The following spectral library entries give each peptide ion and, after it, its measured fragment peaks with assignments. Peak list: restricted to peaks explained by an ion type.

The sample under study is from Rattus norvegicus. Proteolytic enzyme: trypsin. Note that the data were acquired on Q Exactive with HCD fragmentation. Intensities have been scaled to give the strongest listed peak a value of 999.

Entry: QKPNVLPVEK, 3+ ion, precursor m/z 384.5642
147.1124 160 <y1>
236.6413 90 <y4++>
239.1491 48 <b2-H2O>
240.1330 204 <b2-NH3>
258.1437 438 <y2-H2O>
276.1542 366 <y2>
311.1709 245 <int(PNV)>
326.1701 228 <int(PVE)>
375.2252 126 <y3>
454.2626 39 <y4-H2O>
472.2748 999 <y4>
549.3105 172 <b5-H2O>
550.2978 512 <b5-NH3>
567.3239 102 <b5>
585.3582 100 <y5>
Estimated confidence: almost certain

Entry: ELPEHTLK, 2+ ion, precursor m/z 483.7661
147.1124 262 <y1>
199.1071 102 <int(PE-CO)>
215.1381 999 <a2>
225.1219 41 <b2-H2O>
227.1019 79 <int(PE)>
239.1130 123 <int(HT)>
243.1328 102 <b2>
267.1065 42 <int(EH)>
353.6969 109 <y6-H2O++>
361.2439 100 <y3>
362.7016 632 <y6++>
364.1598 107 <int(PEH)>
465.2066 167 <int(PEHT)>
474.7566 77 <precursor-H2O++>
475.2546 89 <precursor-NH3++>
480.2920 71 <y4-H2O>
498.3011 277 <y4>
627.3422 170 <y5>
706.3861 109 <y6-H2O>
724.3959 822 <y6>
Estimated confidence: almost certain